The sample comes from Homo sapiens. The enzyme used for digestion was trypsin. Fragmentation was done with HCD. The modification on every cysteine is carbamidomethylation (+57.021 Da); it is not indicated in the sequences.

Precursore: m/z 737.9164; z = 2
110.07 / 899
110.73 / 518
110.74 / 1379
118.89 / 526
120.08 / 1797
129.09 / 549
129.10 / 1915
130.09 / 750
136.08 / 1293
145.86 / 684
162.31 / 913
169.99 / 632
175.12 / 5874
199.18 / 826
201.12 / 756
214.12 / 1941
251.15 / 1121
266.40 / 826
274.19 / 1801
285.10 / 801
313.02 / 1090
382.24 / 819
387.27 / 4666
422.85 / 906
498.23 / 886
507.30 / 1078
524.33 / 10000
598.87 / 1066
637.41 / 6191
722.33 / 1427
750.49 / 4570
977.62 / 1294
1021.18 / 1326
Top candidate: VNM(ox)HNLLIHLVR (prob. 0.99)
Formula: C65H111N21O16S
Precursor error: -3.8 ppm
Intensity explained: 66%
Cleavages seen: 8 of 11
Source protein: Coiled-coil domain-containing protein 183 (CCDC183, Q5T5S1)
Position in protein: 104-115
Protein's organism: Homo sapiens
Precursor neutral mass: 1473.818 Da
Order not shown by the fragments: V1-N2, M3-H4, N5-L6
Annotation: {"175.12": "y1", "274.19": "y2", "387.27": "y3", "524.33": "y4", "637.41": "y5", "750.49": "y6", "977.62": "y8", "214.12": "b2", "507.30": "y4-NH3", "251.15": "internal IH", "285.10": "internal M(ox)H", "110.07": "imm(H)"}